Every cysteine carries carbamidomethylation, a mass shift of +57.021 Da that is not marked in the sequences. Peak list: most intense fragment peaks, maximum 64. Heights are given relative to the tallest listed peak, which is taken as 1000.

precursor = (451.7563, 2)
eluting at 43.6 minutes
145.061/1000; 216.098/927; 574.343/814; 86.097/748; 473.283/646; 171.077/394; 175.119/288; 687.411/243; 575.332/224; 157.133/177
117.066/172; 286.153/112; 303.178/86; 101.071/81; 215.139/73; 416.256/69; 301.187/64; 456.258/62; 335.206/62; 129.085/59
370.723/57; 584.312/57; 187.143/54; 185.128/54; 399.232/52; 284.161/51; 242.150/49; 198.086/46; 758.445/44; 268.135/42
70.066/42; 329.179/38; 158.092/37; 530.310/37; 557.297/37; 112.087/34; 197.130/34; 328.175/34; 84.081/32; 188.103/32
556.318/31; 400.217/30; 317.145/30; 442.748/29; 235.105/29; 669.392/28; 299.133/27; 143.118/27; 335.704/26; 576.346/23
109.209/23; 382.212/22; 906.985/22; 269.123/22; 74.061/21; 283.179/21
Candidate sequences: {"SGALTGLQR": "high"}
PTMs: none
Elemental formula: C37H67N13O13
Calculated mass: 901.4981 Da
Error: -0.1 ppm
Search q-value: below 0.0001
Protein's organism: Streptococcus pneumoniae
Measured neutral mass: 901.498 Da
Assigned peaks:
74.061: imm. T
86.097: imm. L/I
101.071: imm. Q
112.087: imm. R-NH3
117.066: a2+
145.061: b2+
157.133: internal-AL-CO
158.092: y1-NH3+
175.119: y1+
185.128: internal-AL
187.143: internal-LT-CO
188.103: a3+
197.130: internal-LT-H2O
198.086: b3-H2O+
215.139: internal-LT
216.098: b3+
242.150: internal-LQ
286.153: y2-NH3+
301.187: a4+
303.178: y2+
329.179: b4+
335.206: y6-H2O++
370.723: y7-H2O++
399.232: y3-NH3+
400.217: internal-TGLQ
442.748: precursor-H2O++
456.258: y4-NH3+
473.283: y4+
556.318: y5-H2O+
687.411: y6+
758.445: y7+

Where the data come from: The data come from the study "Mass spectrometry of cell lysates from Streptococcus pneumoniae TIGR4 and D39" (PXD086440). Organisms in this study: Streptococcus pneumoniae TIGR4 and Streptococcus pneumoniae D39. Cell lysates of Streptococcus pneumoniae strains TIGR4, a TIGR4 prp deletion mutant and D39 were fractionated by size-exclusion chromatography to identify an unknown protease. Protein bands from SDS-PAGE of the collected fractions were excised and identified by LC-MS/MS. Enzyme: trypsin. Instrument: Q Exactive HF.